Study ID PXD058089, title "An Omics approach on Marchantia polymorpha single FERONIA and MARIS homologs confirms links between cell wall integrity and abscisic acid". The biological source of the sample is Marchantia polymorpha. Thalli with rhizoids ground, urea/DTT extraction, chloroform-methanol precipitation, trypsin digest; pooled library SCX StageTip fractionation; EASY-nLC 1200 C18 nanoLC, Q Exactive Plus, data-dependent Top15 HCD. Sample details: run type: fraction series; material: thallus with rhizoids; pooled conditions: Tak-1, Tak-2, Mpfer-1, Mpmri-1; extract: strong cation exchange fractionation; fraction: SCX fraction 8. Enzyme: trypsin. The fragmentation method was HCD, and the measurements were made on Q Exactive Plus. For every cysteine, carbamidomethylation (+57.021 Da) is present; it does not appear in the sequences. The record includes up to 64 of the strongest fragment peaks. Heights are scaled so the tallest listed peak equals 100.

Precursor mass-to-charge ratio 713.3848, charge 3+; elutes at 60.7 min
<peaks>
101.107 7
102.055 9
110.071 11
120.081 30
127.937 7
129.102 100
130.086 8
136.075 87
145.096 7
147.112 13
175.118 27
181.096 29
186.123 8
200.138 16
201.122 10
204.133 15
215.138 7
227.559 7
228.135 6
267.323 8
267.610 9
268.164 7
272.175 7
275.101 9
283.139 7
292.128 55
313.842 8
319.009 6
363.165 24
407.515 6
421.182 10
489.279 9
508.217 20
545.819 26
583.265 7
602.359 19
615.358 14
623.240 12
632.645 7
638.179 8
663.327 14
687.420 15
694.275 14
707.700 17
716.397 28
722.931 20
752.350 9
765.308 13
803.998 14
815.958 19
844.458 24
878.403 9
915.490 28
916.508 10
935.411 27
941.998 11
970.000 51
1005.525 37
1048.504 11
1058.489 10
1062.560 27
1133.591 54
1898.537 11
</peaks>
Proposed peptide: KAGPEQRPIIIGLAADSGCGK (99%)
PTMs: only the fixed ones | Formula: C91H156N28O29S | Calculated monoisotopic mass: 2137.1314 Da | Error: +0.6 ppm | Bond coverage: 13 of 20 | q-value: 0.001 | Protein: Phosphoribulokinase (AXG93_4225s1160, A0A176WTE0) | Protein's organism: Marchantia polymorpha | Peptide ends: one end was not made by the enzyme
Peak annotations: a1 101.107, imm(E) 102.055, b3-H2O²⁺ 120.081, y1-H2O 129.102, y1-NH3 130.086, y1 147.112, y2-H2O 186.123, b2 200.138, y2 204.133, y4 421.182, b9²⁺ 489.279, y5 508.217, b10²⁺ 545.819, b11²⁺ 602.359, y6 623.240, b13²⁺ 687.420, y7 694.275, prec-NH3³⁺ 707.700, b14²⁺ 722.931, y8 765.308, b16²⁺ 815.958, y9 878.403, y10 935.411, y19²⁺ 970.000, y20²⁺ 1005.525, y11 1048.504